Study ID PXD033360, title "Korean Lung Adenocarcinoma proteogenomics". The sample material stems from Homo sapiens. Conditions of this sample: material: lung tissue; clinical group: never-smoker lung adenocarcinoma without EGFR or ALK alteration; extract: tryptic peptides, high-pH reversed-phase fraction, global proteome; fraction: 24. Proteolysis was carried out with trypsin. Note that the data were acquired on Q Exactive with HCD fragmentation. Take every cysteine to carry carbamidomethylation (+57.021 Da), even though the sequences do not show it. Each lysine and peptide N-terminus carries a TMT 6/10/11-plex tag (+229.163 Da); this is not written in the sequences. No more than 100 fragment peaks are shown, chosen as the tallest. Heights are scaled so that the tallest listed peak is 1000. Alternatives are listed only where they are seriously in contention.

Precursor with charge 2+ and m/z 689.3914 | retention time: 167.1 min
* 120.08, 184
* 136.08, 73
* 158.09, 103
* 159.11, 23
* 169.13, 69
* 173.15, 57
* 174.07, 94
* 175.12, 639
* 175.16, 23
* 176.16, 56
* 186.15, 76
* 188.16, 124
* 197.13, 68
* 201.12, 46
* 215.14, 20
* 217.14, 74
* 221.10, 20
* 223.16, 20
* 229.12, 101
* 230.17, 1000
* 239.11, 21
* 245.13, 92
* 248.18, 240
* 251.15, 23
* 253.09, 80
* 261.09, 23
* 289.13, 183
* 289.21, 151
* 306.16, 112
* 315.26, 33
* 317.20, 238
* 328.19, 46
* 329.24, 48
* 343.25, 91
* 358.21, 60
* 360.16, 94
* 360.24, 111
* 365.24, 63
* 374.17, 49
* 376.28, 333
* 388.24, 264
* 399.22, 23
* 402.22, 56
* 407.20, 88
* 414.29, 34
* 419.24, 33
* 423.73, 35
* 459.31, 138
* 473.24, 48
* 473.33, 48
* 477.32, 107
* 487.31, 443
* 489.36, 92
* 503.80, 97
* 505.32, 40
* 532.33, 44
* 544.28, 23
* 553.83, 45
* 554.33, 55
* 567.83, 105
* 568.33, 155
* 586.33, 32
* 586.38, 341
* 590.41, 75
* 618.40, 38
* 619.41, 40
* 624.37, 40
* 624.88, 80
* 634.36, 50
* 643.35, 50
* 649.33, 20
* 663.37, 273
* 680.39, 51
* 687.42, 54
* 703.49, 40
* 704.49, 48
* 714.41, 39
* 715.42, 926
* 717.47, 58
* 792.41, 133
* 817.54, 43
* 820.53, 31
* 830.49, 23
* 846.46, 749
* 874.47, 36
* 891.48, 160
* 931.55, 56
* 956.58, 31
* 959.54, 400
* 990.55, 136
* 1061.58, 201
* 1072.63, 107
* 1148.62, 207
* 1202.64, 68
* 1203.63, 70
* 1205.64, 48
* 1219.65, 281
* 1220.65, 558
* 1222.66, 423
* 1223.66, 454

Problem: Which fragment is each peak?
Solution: 158.09 is y1-NH3, 175.12 is y1, 201.12 is internal-VE-CO, 217.14 is internal-ML-CO, 229.12 is internal-VE, 230.17 is whole tag, 245.13 is internal-ML, 261.09 is internal-EM, 289.13 is y2-NH3, 289.21 is a1, 306.16 is y2, 317.20 is b1, 328.19 is internal-VVE, 358.21 is internal-MLI, 360.16 is internal-VEM, 360.24 is a2, 374.17 is internal-EML, 388.24 is b2, 399.22 is internal-AVVE, 402.22 is y3-NH3, 419.24 is y3, 459.31 is a3, 473.24 is internal-VEML, 487.31 is b3, 532.33 is y4, 586.38 is b4, 663.37 is y5, 680.39 is prec-H2O 2+, 687.42 is a5, 715.42 is b5, 792.41 is y6, 846.46 is b6, 891.48 is y7, 931.55 is a7, 959.54 is b7, 990.55 is y8, 1061.58 is y9, 1072.63 is b8

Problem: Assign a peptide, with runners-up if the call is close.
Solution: SAVVEMLIMR
Chance of being right: 0.99

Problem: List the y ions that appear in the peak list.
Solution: y1, y2, y3, y4, y5, y6, y7, y8 and y9.

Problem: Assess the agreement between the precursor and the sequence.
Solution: A theoretical m/z of 689.3934 puts the error at -2.9 ppm.